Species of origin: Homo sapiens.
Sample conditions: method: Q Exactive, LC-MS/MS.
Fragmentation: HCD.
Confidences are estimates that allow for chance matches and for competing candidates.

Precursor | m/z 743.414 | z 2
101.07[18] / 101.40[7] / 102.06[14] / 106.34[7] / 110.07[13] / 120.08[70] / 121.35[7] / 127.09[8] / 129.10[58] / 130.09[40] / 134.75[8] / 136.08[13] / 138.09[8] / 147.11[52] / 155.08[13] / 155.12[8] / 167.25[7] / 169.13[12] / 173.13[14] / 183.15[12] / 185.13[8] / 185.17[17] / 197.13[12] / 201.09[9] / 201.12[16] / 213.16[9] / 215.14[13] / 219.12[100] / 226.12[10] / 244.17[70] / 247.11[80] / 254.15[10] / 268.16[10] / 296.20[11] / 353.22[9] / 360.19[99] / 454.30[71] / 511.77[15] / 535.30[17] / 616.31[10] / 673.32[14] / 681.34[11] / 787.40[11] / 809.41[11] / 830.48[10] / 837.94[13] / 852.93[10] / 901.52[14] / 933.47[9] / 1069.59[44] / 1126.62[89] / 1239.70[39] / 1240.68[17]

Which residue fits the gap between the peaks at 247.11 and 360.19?
The observed gap, 113.08, agrees with the residue mass of leucine or isoleucine (L/I), 113.08.

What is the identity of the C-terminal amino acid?
Lysine, i.e. K.

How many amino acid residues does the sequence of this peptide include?
The peptide is 14 residues long.

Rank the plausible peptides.
M(+15.99)VLGPAAYNVPLPK, probability 0.99

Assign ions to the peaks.
127.09 -> internal-GP-CO, 129.10 -> y1-H2O, 130.09 -> y1-NH3, 136.08 -> immonium Y, 147.11 -> y1, 155.08 -> internal-GP, 169.13 -> internal-VP-CO, 185.17 -> internal-VL-CO, 197.13 -> internal-VP, 213.16 -> internal-VL, 219.12 -> a2, 226.12 -> internal-GPA, 244.17 -> y2, 247.11 -> b2, 268.16 -> internal-LGP, 296.20 -> b3-CH4SO, 353.22 -> b4-CH4SO, 360.19 -> b3, 454.30 -> y4, 535.30 -> y10++, 616.31 -> internal-PAAYNV, 830.48 -> y7, 901.52 -> y8, 933.47 -> b9, 1069.59 -> y10, 1126.62 -> y11, 1239.70 -> y12

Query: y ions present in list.
y1, y2, y4, y7, y8, y10, y11 and y12.

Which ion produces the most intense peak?
m/z 219.12 is identified as a2, representing the first 2 residues (MV), charge 1+, minus CO.